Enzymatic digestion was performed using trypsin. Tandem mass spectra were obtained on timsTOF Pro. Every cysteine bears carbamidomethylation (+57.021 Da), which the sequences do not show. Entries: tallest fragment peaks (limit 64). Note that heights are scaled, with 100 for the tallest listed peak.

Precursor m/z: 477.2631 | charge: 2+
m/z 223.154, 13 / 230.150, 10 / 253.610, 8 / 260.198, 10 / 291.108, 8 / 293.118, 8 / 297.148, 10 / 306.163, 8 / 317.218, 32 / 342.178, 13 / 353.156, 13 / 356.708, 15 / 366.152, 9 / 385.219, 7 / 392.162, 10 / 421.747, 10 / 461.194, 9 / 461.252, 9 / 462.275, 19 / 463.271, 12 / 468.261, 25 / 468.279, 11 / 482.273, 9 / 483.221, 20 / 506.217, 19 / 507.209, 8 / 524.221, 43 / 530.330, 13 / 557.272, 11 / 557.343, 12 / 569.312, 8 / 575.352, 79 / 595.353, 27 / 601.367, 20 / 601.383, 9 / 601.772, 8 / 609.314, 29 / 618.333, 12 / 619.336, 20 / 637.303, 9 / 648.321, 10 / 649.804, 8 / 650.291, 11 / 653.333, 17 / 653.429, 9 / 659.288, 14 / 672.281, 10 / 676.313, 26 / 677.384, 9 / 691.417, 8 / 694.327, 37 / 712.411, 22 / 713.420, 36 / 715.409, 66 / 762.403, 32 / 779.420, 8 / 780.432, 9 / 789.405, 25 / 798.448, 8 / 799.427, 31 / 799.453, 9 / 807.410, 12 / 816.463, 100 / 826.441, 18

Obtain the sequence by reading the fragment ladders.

The precursor ion at m/z 477.2631 carries charge 2+, so its neutral mass is 952.512 Da.

With water plus a proton (19.018) as the starting point, the y ladder from the C-terminus reads:
y2 260.198: +241.180 = a gap (could be K + L/I, in either order)
y3 317.218: +57.020 = G
y 601.367: +284.149 = a gap (could be Q + R, in either order)
y 715.409: +114.042 = N
y 816.463: +101.054 = T
What remains between the final y ion and the whole peptide (MH+)? 137.06 = H

Reading the b ions from the N-terminus, with a proton (1.007) as the start:
b 353.156: +352.149 = an unassigned stretch
b 524.221: +171.065 = a gap (could be G + N, in either order)
b 637.303: +113.082 = L/I
b 694.327: +57.024 = G
b 807.410: +113.083 = L/I
Delta (MH+ - H2O - last b): 128.10 = K

These steps get as far as HTN[gap 171.065]LGLK, leaving the gaps open. I and L are not distinguished.

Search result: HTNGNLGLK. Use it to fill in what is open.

GN accounts for the 171.065 gap (calc. 171.064).
Whole peptide: calculated 952.509 Da, measured 952.512.

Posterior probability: 99%
Marked peaks:
260.198,y2
317.218,y3
601.367,y6
715.409,y7
816.463,y8
353.156,b3
524.221,b5
637.303,b6
694.327,b7
807.410,b8
798.448,y8-18
799.427,y8-17
253.610,b5-18^2
676.313,b7-18
789.405,b8-18
609.314,a6
779.420,a8
468.261,precursor-18^2
342.178,int(GNLG)